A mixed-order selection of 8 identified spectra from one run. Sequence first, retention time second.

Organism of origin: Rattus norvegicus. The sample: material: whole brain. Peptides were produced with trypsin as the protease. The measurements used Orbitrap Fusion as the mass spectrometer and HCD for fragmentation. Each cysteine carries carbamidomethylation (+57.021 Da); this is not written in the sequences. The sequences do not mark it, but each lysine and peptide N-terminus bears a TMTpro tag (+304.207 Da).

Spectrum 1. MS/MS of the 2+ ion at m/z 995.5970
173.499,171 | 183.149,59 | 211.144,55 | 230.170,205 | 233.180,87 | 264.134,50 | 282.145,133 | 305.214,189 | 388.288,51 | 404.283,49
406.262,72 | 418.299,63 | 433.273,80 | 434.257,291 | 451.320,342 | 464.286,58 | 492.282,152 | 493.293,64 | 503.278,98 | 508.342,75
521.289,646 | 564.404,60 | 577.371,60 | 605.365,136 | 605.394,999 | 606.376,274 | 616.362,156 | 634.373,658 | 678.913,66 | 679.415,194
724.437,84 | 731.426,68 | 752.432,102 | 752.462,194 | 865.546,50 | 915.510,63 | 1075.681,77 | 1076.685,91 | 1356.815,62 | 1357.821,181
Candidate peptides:
  ESLPPSPLLFPGK | 99%
Peak labels:
173.499,171 "?" | 183.149,59 "internal LP-CO" | 211.144,55 "internal LP" | 230.170,205 "?" | 233.180,87 "?" | 264.134,50 "internal PPS-H2O" | 282.145,133 "internal PPS" | 305.214,189 "tag ion" | 388.288,51 "?" | 404.283,49 "?"
406.262,72 "a1" | 418.299,63 "?" | 433.273,80 "?" | 434.257,291 "b1" | 451.320,342 "y1" | 464.286,58 "?" | 492.282,152 "internal PPSPL" | 493.293,64 "a2" | 503.278,98 "b2-H2O" | 508.342,75 "y2"
521.289,646 "b2" | 564.404,60 "?" | 577.371,60 "?" | 605.365,136 "internal PPSPLL" | 605.394,999 "y3" | 606.376,274 "a3" | 616.362,156 "b3-H2O" | 634.373,658 "b3" | 678.913,66 "y10 2+" | 679.415,194 "?"
724.437,84 "?" | 731.426,68 "b4" | 752.432,102 "?" | 752.462,194 "y4" | 865.546,50 "y5" | 915.510,63 "b6" | 1075.681,77 "y7" | 1076.685,91 "y7 isotope" | 1356.815,62 "y10" | 1357.821,181 "?"
RT (min): 91.1

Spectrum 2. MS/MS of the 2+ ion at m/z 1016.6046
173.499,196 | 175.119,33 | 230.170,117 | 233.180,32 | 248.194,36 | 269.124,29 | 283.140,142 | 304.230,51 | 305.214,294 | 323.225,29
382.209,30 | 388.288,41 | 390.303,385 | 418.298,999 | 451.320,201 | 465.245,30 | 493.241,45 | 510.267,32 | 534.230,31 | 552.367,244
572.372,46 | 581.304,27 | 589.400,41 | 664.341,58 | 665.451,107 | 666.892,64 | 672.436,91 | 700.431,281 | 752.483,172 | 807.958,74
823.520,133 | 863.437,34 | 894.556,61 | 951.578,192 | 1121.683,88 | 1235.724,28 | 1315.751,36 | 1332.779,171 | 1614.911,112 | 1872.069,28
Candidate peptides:
  LPGQPNGLGAASITK | 99%
Peak labels:
173.499,196 "?" | 175.119,33 "?" | 230.170,117 "?" | 233.180,32 "?" | 248.194,36 "?" | 269.124,29 "internal PNG" | 283.140,142 "internal PGQ" | 304.230,51 "?" | 305.214,294 "tag ion" | 323.225,29 "?"
382.209,30 "internal PNGL" | 388.288,41 "?" | 390.303,385 "a1" | 418.298,999 "b1" | 451.320,201 "y1" | 465.245,30 "?" | 493.241,45 "?" | 510.267,32 "internal PNGLGA" | 534.230,31 "?" | 552.367,244 "y2"
572.372,46 "b3" | 581.304,27 "?" | 589.400,41 "?" | 664.341,58 "?" | 665.451,107 "y3" | 666.892,64 "y11 2+" | 672.436,91 "a4" | 700.431,281 "b4" | 752.483,172 "y4" | 807.958,74 "y14 2+"
823.520,133 "y5" | 863.437,34 "?" | 894.556,61 "y6" | 951.578,192 "y7" | 1121.683,88 "y9" | 1235.724,28 "y10" | 1315.751,36 "y11-NH3" | 1332.779,171 "y11" | 1614.911,112 "y14" | 1872.069,28 "?"
RT (min): 66.2

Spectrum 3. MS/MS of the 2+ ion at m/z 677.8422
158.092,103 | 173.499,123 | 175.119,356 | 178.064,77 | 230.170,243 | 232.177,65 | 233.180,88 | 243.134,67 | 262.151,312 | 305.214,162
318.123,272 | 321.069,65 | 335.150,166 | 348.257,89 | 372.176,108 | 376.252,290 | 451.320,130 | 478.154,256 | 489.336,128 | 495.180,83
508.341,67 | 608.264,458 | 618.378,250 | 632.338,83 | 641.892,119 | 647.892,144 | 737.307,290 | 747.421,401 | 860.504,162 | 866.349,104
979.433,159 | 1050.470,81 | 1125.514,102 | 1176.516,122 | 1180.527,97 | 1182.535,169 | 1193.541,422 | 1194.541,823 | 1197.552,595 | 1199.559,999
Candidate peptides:
  ALEELCCR | 99%
Peak labels:
158.092,103 "y1-NH3" | 173.499,123 "?" | 175.119,356 "y1" | 178.064,77 "?" | 230.170,243 "?" | 232.177,65 "?" | 233.180,88 "?" | 243.134,67 "internal LE" | 262.151,312 "?" | 305.214,162 "tag ion"
318.123,272 "y2-NH3" | 321.069,65 "internal CC" | 335.150,166 "y2" | 348.257,89 "a1" | 372.176,108 "internal LEE" | 376.252,290 "b1" | 451.320,130 "?" | 478.154,256 "y3-NH3" | 489.336,128 "b2" | 495.180,83 "y3"
508.341,67 "?" | 608.264,458 "y4" | 618.378,250 "b3" | 632.338,83 "?" | 641.892,119 "?" | 647.892,144 "?" | 737.307,290 "y5" | 747.421,401 "b4" | 860.504,162 "b5" | 866.349,104 "y6"
979.433,159 "y7" | 1050.470,81 "?" | 1125.514,102 "?" | 1176.516,122 "?" | 1180.527,97 "?" | 1182.535,169 "?" | 1193.541,422 "?" | 1194.541,823 "?" | 1197.552,595 "?" | 1199.559,999 "?"
RT (min): 42.8

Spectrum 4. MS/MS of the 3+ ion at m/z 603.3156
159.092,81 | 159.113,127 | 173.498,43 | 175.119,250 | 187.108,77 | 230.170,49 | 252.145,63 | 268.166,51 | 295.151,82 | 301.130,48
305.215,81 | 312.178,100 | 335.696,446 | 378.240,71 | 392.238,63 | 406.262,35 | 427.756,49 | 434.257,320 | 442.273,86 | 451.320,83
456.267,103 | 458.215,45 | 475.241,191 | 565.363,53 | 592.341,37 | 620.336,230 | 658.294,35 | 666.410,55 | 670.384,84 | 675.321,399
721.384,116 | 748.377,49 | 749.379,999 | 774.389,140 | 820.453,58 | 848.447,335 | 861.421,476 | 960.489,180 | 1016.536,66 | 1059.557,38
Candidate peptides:
  EWEVVSVAEYHR | 99%
Peak labels:
159.092,81 "immonium W" | 159.113,127 "internal VS-CO" | 173.498,43 "?" | 175.119,250 "y1" | 187.108,77 "internal VS" | 230.170,49 "?" | 252.145,63 "?" | 268.166,51 "?" | 295.151,82 "y2-NH3" | 301.130,48 "internal YH"
305.215,81 "tag ion" | 312.178,100 "y2" | 335.696,446 "?" | 378.240,71 "?" | 392.238,63 "?" | 406.262,35 "a1" | 427.756,49 "?" | 434.257,320 "b1" | 442.273,86 "?" | 451.320,83 "?"
456.267,103 "?" | 458.215,45 "y3-NH3" | 475.241,191 "y3" | 565.363,53 "?" | 592.341,37 "a2" | 620.336,230 "b2" | 658.294,35 "y5-NH3" | 666.410,55 "?" | 670.384,84 "?" | 675.321,399 "y5"
721.384,116 "a3" | 748.377,49 "?" | 749.379,999 "b3" | 774.389,140 "y6" | 820.453,58 "a4" | 848.447,335 "b4" | 861.421,476 "y7" | 960.489,180 "y8" | 1016.536,66 "b6-H2O" | 1059.557,38 "y9"
RT (min): 62.3

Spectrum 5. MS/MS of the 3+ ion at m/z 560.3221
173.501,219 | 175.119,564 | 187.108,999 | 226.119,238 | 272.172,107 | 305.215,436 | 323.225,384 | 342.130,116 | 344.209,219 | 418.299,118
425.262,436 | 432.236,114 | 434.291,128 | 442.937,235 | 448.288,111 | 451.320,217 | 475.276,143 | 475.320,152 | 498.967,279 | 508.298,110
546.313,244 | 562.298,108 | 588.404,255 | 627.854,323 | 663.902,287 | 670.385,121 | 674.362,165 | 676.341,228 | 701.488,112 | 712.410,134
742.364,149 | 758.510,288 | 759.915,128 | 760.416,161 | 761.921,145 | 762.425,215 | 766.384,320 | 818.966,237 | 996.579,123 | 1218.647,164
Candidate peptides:
  RPELIPEDLHR | 99%
Peak labels:
173.501,219 "?" | 175.119,564 "y1" | 187.108,999 "?" | 226.119,238 "?" | 272.172,107 "?" | 305.215,436 "tag ion" | 323.225,384 "?" | 342.130,116 "internal PED" | 344.209,219 "b3 2+" | 418.299,118 "?"
425.262,436 "y3" | 432.236,114 "?" | 434.291,128 "?" | 442.937,235 "?" | 448.288,111 "b5-H2O 2+" | 451.320,217 "?" | 475.276,143 "?" | 475.320,152 "?" | 498.967,279 "?" | 508.298,110 "?"
546.313,244 "?" | 562.298,108 "?" | 588.404,255 "?" | 627.854,323 "b8 2+" | 663.902,287 "?" | 670.385,121 "b3-NH3" | 674.362,165 "?" | 676.341,228 "?" | 701.488,112 "?" | 712.410,134 "?"
742.364,149 "?" | 758.510,288 "?" | 759.915,128 "?" | 760.416,161 "?" | 761.921,145 "?" | 762.425,215 "?" | 766.384,320 "y6" | 818.966,237 "?" | 996.579,123 "?" | 1218.647,164 "y10"
RT (min): 38.6

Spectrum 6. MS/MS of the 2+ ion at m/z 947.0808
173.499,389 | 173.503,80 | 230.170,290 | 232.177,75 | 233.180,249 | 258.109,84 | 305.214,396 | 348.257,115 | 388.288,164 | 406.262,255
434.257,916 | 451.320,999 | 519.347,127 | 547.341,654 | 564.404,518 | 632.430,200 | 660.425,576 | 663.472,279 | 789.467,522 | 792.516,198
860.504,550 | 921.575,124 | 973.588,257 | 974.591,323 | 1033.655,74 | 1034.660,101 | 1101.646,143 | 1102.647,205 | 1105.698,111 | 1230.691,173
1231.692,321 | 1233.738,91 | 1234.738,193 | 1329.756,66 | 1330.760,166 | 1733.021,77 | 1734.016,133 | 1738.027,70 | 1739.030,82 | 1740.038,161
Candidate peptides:
  ELIEALQEVLK | 99%
Peak labels:
173.499,389 "?" | 173.503,80 "?" | 230.170,290 "?" | 232.177,75 "?" | 233.180,249 "?" | 258.109,84 "internal QE" | 305.214,396 "tag ion" | 348.257,115 "?" | 388.288,164 "?" | 406.262,255 "a1"
434.257,916 "b1" | 451.320,999 "y1" | 519.347,127 "a2" | 547.341,654 "b2" | 564.404,518 "y2" | 632.430,200 "a3" | 660.425,576 "b3" | 663.472,279 "y3" | 789.467,522 "b4" | 792.516,198 "y4"
860.504,550 "b5" | 921.575,124 "?" | 973.588,257 "b6" | 974.591,323 "?" | 1033.655,74 "y6" | 1034.660,101 "?" | 1101.646,143 "b7" | 1102.647,205 "?" | 1105.698,111 "?" | 1230.691,173 "b8"
1231.692,321 "?" | 1233.738,91 "y8" | 1234.738,193 "?" | 1329.756,66 "b9" | 1330.760,166 "?" | 1733.021,77 "?" | 1734.016,133 "?" | 1738.027,70 "?" | 1739.030,82 "?" | 1740.038,161 "?"
RT (min): 100.8

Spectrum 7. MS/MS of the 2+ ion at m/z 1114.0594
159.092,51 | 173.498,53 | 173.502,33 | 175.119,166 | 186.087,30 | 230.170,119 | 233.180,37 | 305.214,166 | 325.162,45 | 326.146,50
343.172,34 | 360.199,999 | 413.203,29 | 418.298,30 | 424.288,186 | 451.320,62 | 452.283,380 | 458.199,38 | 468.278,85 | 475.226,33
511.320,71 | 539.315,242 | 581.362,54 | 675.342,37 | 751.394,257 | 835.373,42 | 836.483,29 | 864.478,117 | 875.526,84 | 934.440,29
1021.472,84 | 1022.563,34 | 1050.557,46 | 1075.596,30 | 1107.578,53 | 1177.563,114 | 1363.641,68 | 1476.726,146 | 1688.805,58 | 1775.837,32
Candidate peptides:
  FSPDLWGVSVCTVDGQR | 99%
Peak labels:
159.092,51 "immonium W" | 173.498,53 "?" | 173.502,33 "?" | 175.119,166 "y1" | 186.087,30 "internal GQ" | 230.170,119 "?" | 233.180,37 "?" | 305.214,166 "tag ion" | 325.162,45 "?" | 326.146,50 "?"
343.172,34 "y3-NH3" | 360.199,999 "y3" | 413.203,29 "internal SPDL" | 418.298,30 "?" | 424.288,186 "a1" | 451.320,62 "?" | 452.283,380 "b1" | 458.199,38 "y4-NH3" | 468.278,85 "?" | 475.226,33 "y4"
511.320,71 "a2" | 539.315,242 "b2" | 581.362,54 "?" | 675.342,37 "y6" | 751.394,257 "b4" | 835.373,42 "y7" | 836.483,29 "a5" | 864.478,117 "b5" | 875.526,84 "?" | 934.440,29 "y8"
1021.472,84 "y9" | 1022.563,34 "a6" | 1050.557,46 "b6" | 1075.596,30 "?" | 1107.578,53 "b7" | 1177.563,114 "y11" | 1363.641,68 "y12" | 1476.726,146 "y13" | 1688.805,58 "y15" | 1775.837,32 "y16"
RT (min): 91.6

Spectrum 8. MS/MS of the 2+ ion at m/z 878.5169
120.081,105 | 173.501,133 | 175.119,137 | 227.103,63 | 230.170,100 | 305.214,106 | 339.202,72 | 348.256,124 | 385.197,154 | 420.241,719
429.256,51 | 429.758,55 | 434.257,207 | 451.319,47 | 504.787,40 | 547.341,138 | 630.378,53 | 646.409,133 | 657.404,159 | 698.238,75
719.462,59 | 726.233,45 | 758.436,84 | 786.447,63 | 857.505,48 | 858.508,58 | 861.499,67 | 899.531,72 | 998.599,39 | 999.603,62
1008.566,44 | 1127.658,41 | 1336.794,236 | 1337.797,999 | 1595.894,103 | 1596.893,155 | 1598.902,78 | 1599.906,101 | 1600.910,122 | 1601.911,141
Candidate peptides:
  DPLQVLEGVVGAVR | 99%
Peak labels:
120.081,105 "?" | 173.501,133 "?" | 175.119,137 "y1" | 227.103,63 "?" | 230.170,100 "?" | 305.214,106 "tag ion" | 339.202,72 "internal PLQ" | 348.256,124 "?" | 385.197,154 "?" | 420.241,719 "b1"
429.256,51 "?" | 429.758,55 "?" | 434.257,207 "?" | 451.319,47 "?" | 504.787,40 "?" | 547.341,138 "?" | 630.378,53 "b3" | 646.409,133 "?" | 657.404,159 "y7" | 698.238,75 "?"
719.462,59 "?" | 726.233,45 "?" | 758.436,84 "b4" | 786.447,63 "y8" | 857.505,48 "b5" | 858.508,58 "?" | 861.499,67 "?" | 899.531,72 "y9" | 998.599,39 "y10" | 999.603,62 "?"
1008.566,44 "?" | 1127.658,41 "?" | 1336.794,236 "y13" | 1337.797,999 "?" | 1595.894,103 "?" | 1596.893,155 "?" | 1598.902,78 "?" | 1599.906,101 "?" | 1600.910,122 "?" | 1601.911,141 "?"
RT (min): 99.8